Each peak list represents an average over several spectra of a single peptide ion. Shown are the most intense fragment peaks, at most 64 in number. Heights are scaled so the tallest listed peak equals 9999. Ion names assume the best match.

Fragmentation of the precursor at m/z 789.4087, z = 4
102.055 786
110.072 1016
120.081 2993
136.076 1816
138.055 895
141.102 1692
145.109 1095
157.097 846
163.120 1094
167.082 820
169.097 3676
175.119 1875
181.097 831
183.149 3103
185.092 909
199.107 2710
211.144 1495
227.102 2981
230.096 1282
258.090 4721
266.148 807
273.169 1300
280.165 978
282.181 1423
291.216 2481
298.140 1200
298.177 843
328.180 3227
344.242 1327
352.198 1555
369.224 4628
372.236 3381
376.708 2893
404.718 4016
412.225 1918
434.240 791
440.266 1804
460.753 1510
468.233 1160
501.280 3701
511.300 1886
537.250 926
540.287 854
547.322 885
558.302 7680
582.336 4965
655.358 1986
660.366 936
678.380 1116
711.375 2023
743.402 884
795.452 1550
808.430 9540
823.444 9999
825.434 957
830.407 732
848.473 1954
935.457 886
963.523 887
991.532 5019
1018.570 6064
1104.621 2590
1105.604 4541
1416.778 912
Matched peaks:
- y1, 175.119
- y3, 369.224
- y4, 440.266
- y5, 511.300
- y6, 582.336
- y7, 711.375
- y8, 808.430
- y8++, 404.718
- y10, 1018.570
- y11, 1105.604
- y13++, 660.366
- y14, 1416.778
- b2, 273.169
- b3, 372.236
- b4, 501.280
- b5, 558.302
- b6, 655.358
- b8, 823.444
- b10, 991.532
- b11, 1104.621
- y3-NH3, 352.198
- y15-H3PO4++, 743.402
- y17-H3PO4++, 848.473
- b5-H2O, 540.287
- a3, 344.242
- a8, 795.452
- PA-CO internal, 141.102
- SP-CO internal, 157.097
- SP-H2O internal, 167.082
- PA internal, 169.097
- PT-H2O internal, 181.097
- LP-CO internal, 183.149
- SP internal, 185.092
- PT internal, 199.107
- LP internal, 211.144
- PE internal, 227.102
- PC(cam)-CO internal, 230.096
- PC(cam) internal, 258.090
- PPA internal, 266.148
- LSP-H2O internal, 280.165
- PAL internal, 282.181
- PEA internal, 298.140
- LSP internal, 298.177
- PPAPA internal, 434.240
- LPC(cam)P internal, 468.233
- PPAPAL internal, 547.322
- immonium E, 102.055
- intact tag, 145.109
Interpretation: (itraq4)-GAVEGPPAPALPC(cam)PIS(ph)PTLSPLPEAAAPPR [fairly high, 95%]
Chemical formula: C136[13C]3H225N35[15N]O43PS
Matched intensity: 83%
Bond coverage: 19 of 29
Stretches of unproven order: G1-A2, P7-A8, P9-A10, P12-S16, T18-L19, P21-L22

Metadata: This one is from Mus musculus. These are HCD spectra.